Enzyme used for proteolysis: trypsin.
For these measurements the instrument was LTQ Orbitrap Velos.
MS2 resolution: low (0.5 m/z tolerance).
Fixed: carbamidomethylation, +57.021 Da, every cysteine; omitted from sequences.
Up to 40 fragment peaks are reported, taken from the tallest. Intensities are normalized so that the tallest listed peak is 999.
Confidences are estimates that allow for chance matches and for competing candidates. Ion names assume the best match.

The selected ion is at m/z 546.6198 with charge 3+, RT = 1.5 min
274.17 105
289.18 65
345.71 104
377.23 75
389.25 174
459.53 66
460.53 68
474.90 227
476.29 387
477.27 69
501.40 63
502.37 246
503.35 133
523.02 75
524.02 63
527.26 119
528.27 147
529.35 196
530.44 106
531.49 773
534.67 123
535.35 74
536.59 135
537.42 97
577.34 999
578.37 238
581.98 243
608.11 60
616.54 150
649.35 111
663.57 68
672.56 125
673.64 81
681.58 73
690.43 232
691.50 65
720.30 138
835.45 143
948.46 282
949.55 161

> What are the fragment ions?
y2 = 274.17, y5^2 = 289.18, y6^2 = 345.71, a3 = 377.23, y3 = 389.25, b8^2 = 474.90, y4 = 476.29, y4 M+1 = 477.27, b9^2 = 531.49, y5 = 577.34, y5 M+1 = 578.37, b10^2 = 581.98, b11-H2O^2 = 616.54, b5 = 649.35, y12-H2O^2 = 672.56, y12^2 = 681.58, y6 = 690.43, y6 M+1 = 691.50, b6 = 720.30, b7 = 835.45, b8 = 948.46, b8 M+1 = 949.55

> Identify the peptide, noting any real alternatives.
IYQMLADLITSDVR
Assignment confidence: 99%

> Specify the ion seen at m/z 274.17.
What appears at m/z 274.17 is y2, namely the last 2 residues (VR), charge 1+.